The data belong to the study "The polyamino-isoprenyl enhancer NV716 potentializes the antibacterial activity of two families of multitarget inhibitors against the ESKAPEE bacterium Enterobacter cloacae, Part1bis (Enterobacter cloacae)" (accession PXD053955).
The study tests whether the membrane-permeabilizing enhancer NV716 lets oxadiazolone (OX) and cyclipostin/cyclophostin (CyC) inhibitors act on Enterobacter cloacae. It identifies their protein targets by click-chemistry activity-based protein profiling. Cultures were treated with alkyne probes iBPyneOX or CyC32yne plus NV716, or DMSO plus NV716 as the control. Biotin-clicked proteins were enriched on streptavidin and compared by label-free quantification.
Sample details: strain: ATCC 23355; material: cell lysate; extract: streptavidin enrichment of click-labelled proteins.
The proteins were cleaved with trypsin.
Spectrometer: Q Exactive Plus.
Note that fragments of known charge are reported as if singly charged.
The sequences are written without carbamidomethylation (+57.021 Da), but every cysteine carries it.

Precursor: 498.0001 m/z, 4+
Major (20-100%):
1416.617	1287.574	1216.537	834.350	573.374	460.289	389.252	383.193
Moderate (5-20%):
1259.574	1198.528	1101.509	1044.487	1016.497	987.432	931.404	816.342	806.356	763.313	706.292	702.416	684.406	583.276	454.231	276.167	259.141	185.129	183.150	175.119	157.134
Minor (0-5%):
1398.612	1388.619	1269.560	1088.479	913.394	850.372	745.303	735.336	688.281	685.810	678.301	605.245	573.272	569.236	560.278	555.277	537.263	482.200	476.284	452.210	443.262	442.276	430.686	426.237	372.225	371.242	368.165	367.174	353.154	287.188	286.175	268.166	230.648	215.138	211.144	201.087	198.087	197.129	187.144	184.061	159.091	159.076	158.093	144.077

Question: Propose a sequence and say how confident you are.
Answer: AGTHDSHGAPLGDAEIALTR
Confidence: confident, 99%

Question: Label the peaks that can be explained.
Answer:
175.119,y1
276.167,y2
389.252,y3
460.289,y4
230.648,y4²⁺
573.374,y5
287.188,y5²⁺
702.416,y6
367.174,b4
482.200,b5
569.236,b6
706.292,b7
763.313,b8
834.350,b9
931.404,b10
1044.487,b11
1101.509,b12
1216.537,b13
1287.574,b14
1416.617,b15
158.093,y1-NH3
259.141,y2-NH3
371.242,y3-H2O
372.225,y3-NH3
442.276,y4-H2O
443.262,y4-NH3
684.406,y6-H2O
688.281,b7-H2O
745.303,b8-H2O
816.342,b9-H2O
913.394,b10-H2O
1198.528,b13-H2O
1269.560,b14-H2O
1398.612,b15-H2O
678.301,a7
806.356,a9
1016.497,a11
1259.574,a14
1388.619,a15
157.134,internal IA-CO
159.076,internal GT
183.150,internal PL-CO
185.129,internal IA
187.144,internal LT-CO
197.129,internal LT-H2O
201.087,internal AE
211.144,internal PL
215.138,internal LT
268.166,internal PLG
286.175,internal ALT
383.193,internal PLGD
454.231,internal PLGDA
583.276,internal PLGDAE

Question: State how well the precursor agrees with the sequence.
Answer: Calculation gives m/z 498.0001, hence an error of +0.1 ppm.

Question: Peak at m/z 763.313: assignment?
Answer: m/z 763.313 corresponds to b8, i.e. the first 8 residues (AGTHDSHG), charge 1+.